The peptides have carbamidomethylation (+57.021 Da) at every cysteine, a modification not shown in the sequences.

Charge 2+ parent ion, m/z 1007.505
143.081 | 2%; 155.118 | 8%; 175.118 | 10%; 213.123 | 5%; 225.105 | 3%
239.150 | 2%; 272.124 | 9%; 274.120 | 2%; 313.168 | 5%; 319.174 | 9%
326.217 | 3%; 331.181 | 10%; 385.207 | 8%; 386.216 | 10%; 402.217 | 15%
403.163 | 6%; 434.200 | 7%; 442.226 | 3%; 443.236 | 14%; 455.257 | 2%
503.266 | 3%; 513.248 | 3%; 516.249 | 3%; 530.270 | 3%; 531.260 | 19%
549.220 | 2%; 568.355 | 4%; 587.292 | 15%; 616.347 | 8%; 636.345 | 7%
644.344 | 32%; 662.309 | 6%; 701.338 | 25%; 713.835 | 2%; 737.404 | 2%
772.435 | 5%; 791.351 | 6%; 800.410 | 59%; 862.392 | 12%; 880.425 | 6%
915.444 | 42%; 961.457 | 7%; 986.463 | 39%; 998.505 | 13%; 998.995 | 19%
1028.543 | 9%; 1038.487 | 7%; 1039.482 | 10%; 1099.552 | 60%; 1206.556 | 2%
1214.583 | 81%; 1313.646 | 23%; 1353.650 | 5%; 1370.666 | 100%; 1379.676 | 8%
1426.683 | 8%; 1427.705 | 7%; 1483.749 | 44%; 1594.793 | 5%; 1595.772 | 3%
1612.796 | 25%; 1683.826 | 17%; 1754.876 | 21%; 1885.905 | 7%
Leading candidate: KMAAELGVDLADVNGSGPGGR (confidence 0.99)
Modifications: none | Theoretical neutral mass: 2012.9949 Da | Backbone bonds with an ion: 17 of 20 | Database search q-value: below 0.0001 | From protein: Dihydrolipoamide acetyltransferase component of pyruvate dehydrogenase complex (sucB, Q0RFF3) | Protein positions: 180-200
Peak identities:
175.118 → y1
386.216 → y4
443.236 → y5
530.270 → y6
587.292 → y7
701.338 → y8
800.410 → y9
986.463 → y11
1099.552 → y12
1214.583 → y13
1313.646 → y14
1370.666 → y15
1483.749 → y16
1612.796 → y17
1683.826 → y18
1754.876 → y19
1885.905 → y20
331.181 → b3
402.217 → b4
531.260 → b5
644.344 → b6
1028.543 → b10
1427.705 → b14
1353.650 → y15-NH3
1594.793 → y17-H2O
1595.772 → y17-NH3
313.168 → b3-H2O
513.248 → b5-H2O
503.266 → a5
616.347 → a6
998.505 → precursor-H2O++
998.995 → precursor-NH3++
143.081 → int AA
272.124 → int AAE
274.120 → int MAA
385.207 → int AAEL
403.163 → int MAAE

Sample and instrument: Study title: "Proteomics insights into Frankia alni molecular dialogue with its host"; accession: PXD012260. Taxonomy: Frankia alni ACN14a. Experimental condition: strain: ACN14a. Protein digestion was performed with trypsin. What were the spectra measured on? Q Exactive.